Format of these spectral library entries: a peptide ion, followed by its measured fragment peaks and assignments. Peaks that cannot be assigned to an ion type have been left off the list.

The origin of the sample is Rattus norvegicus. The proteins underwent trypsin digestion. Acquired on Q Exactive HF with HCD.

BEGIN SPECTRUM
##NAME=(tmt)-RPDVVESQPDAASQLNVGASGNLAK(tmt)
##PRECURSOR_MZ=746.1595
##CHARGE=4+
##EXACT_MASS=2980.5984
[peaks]
• (447.314, 100%) [y2]
• (376.276, 59%) [y1]
• (946.553, 54%) [y8]
• (570.816, 54%) [b8^2+]
• (855.439, 53%) [b14^2+]
• (969.001, 43%) [b16^2+]
• (712.373, 38%) [b11^2+]
• (676.855, 35%) [b10^2+]
• (731.466, 35%) [y5]
• (818.495, 30%) [y6]
• (791.406, 28%) [b13^2+]
• (560.398, 24%) [y3]
• (911.977, 24%) [b15^2+]
• (846.432, 19%) [b14-18^2+]
• (230.171, 18%) [tag ion]
• (674.443, 14%) [y4]
• (782.397, 12%) [b13-18^2+]
• (889.532, 12%) [y7]
• (228.135, 11%) [int(LN)]
• (216.098, 11%) [int(SQ)]
• (929.530, 11%) [y8-17]
• (1140.622, 10%) [b8]
• (561.810, 10%) [b8-18^2+]
• (101.071, 9%) [Imm-Q]
• (1018.533, 8%) [b17^2+]
• (214.119, 8%) [int(NV)]
• (801.463, 7%) [y6-17]
• (598.354, 7%) [b3]
• (1045.621, 7%) [y9]
• (443.228, 7%) [int(SQLN)]
• (463.272, 7%) [b6^2+]
• (1159.667, 6%) [y10]
END SPECTRUM
Match confidence: 99%

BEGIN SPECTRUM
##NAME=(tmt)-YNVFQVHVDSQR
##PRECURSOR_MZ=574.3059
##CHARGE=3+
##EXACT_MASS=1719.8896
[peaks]
• (110.072, 100%) [Imm-H]
• (120.081, 71%) [Imm-F]
• (606.345, 61%) [b3]
• (604.307, 57%) [y5]
• (741.365, 46%) [y6]
• (753.410, 37%) [b4]
• (881.470, 36%) [b5]
• (175.119, 34%) [y1]
• (505.237, 33%) [y4]
• (390.211, 31%) [y3]
• (101.072, 29%) [Imm-Q]
• (371.186, 23%) [y6^2+]
• (840.433, 22%) [y7]
• (507.278, 21%) [b2]
• (980.543, 21%) [b6]
• (136.076, 10%) [Imm-Y]
END SPECTRUM
Match confidence: 99%

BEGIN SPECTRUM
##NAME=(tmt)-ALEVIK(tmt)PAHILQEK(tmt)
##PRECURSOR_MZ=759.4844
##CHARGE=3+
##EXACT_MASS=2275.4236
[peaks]
• (230.170, 100%) [tag ion]
• (376.276, 44%) [y1]
• (709.451, 40%) [b9^2+]
• (556.876, 37%) [b6^2+]
• (746.464, 30%) [y4]
• (1164.704, 22%) [y8]
• (633.378, 22%) [y3]
• (765.992, 19%) [b10^2+]
• (110.071, 18%) [Imm-H]
• (640.919, 18%) [b8^2+]
• (859.557, 14%) [y5]
• (543.336, 11%) [b3]
• (301.209, 11%) [b1]
• (822.525, 11%) [b11^2+]
• (761.483, 10%) [y9^2+]
END SPECTRUM
Match confidence: 99%

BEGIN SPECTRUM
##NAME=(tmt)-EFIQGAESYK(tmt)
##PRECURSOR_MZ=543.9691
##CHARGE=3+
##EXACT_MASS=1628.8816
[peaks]
• (376.275, 100%) [y1]
• (230.170, 57%) [tag ion]
• (619.371, 49%) [b3]
• (626.371, 41%) [y3]
• (539.343, 38%) [y2]
• (506.282, 32%) [b2]
• (804.444, 30%) [b5]
• (101.072, 28%) [Imm-Q]
• (136.076, 25%) [Imm-Y]
• (755.416, 19%) [y4]
• (102.056, 19%) [Imm-E]
• (120.081, 18%) [Imm-F]
• (601.356, 17%) [b3-18]
• (359.214, 14%) [b1]
• (737.401, 12%) [y4-18]
• (883.474, 12%) [y6]
• (747.431, 10%) [b4]
• (270.175, 7%) [y2^2+]
END SPECTRUM
Match confidence: 99%

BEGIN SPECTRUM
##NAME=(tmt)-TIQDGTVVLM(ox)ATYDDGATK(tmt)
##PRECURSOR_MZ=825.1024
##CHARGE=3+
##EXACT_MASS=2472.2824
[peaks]
• (944.526, 100%) [b7]
• (1043.597, 98%) [b8]
• (376.276, 97%) [y1]
• (835.437, 86%) [y6]
• (605.384, 78%) [y4]
• (477.324, 77%) [y2]
• (845.456, 64%) [b6]
• (230.171, 59%) [tag ion]
• (998.502, 59%) [y7]
• (720.410, 54%) [y5]
• (1156.677, 46%) [b9]
• (1099.550, 41%) [y8]
• (1170.585, 31%) [y9]
• (827.448, 28%) [b6-18]
• (136.076, 26%) [Imm-Y]
• (687.392, 24%) [b4]
• (548.363, 23%) [y3]
• (261.127, 19%) [int(LM(ox))]
• (219.080, 18%) [int(M(ox)A)]
• (360.196, 15%) [int(VLM(ox))]
• (803.775, 13%) [precursor-64^3+]
• (926.522, 12%) [b7-18]
• (572.359, 12%) [b3]
END SPECTRUM
Match confidence: 98%

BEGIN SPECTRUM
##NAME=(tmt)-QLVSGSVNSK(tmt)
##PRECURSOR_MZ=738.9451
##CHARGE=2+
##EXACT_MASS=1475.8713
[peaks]
• (230.171, 100%) [tag ion]
• (358.229, 47%) [b1]
• (376.276, 46%) [y1]
• (907.507, 36%) [y7]
• (471.315, 31%) [b2]
• (570.384, 29%) [b3]
• (1119.659, 24%) [y9]
• (1006.576, 21%) [y8]
• (729.941, 17%) [precursor-18^2+]
• (577.355, 11%) [y3]
• (657.414, 10%) [b4]
• (463.311, 8%) [y2]
• (330.235, 7%) [a1]
END SPECTRUM
Match confidence: 99%